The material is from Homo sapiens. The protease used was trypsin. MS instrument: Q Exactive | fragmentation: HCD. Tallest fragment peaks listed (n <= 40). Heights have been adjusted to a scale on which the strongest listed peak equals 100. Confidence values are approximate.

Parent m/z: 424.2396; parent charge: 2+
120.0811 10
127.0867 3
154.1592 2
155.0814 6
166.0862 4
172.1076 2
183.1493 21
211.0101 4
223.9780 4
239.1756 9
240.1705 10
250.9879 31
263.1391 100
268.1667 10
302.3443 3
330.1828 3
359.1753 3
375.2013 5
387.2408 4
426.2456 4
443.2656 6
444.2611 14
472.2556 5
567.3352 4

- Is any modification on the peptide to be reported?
  No, nothing to report.

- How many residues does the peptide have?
  It has 8 residues.

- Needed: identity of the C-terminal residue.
  It is phenylalanine (F).

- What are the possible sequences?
  IGFGPIPF (98%)

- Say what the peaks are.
  166.0862  y1
263.1391  y2
375.2013  b4
472.2556  b5
567.3352  b6-H2O
444.2611  a5
127.0867  internal-GP-CO
155.0814  internal-GP
268.1667  internal-GPI
120.0811  imm. F

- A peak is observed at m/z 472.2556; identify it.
  m/z 472.2556 is assigned as b5, that is, the first 5 residues (IGFGP), charge 1+.

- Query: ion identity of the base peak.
  m/z 263.1391 is assigned as y2, that is, the last 2 residues (PF), charge 1+.

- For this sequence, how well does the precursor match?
  The theoretical m/z is 424.2393, which gives an error of +0.8 ppm.